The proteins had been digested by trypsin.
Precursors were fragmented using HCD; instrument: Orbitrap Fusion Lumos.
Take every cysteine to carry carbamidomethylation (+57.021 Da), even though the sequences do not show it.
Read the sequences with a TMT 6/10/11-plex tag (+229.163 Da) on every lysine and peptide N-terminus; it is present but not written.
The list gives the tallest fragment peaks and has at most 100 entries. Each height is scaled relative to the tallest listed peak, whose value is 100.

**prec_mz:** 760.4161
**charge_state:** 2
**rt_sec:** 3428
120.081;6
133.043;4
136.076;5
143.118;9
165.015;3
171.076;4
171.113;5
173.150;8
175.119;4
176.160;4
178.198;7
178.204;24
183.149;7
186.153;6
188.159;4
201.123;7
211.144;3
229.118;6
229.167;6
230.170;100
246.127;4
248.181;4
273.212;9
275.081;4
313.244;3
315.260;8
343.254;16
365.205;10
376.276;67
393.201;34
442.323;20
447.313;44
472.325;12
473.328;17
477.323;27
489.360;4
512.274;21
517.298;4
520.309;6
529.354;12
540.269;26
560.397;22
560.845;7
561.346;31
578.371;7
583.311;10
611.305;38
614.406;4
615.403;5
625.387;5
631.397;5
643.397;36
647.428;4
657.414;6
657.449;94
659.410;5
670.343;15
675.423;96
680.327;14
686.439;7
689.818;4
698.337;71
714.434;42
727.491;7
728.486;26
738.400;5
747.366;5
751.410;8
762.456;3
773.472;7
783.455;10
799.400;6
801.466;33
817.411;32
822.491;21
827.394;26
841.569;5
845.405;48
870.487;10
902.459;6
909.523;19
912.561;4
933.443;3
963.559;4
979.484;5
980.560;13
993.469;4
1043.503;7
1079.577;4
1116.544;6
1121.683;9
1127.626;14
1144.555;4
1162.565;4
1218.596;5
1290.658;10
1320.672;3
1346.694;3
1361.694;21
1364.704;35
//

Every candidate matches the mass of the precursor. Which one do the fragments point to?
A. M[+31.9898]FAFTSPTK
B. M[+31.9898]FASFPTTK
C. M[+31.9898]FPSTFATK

Chosen: B (M[+31.9898]FASFPTTK).

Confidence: 90%
Peak identities: 376.28 [y1] | 477.32 [y2] | 578.37 [y3] | 675.42 [y4] | 822.49 [y5] | 909.52 [y6] | 980.56 [y7] | 1127.63 [y8] | 393.20 [b1] | 540.27 [b2] | 611.31 [b3] | 698.34 [b4] | 845.41 [b5] | 1043.50 [b7] | 1144.56 [b8] | 561.35 [y3-NH3] | 657.41 [y4-H2O] | 680.33 [b4-H2O] | 827.39 [b5-H2O] | 365.21 [a1] | 512.27 [a2] | 583.31 [a3] | 670.34 [a4] | 817.41 [a5] | 751.41 [p-H2O(2+)] | 120.08 [immonium F] | 230.17 [whole tag]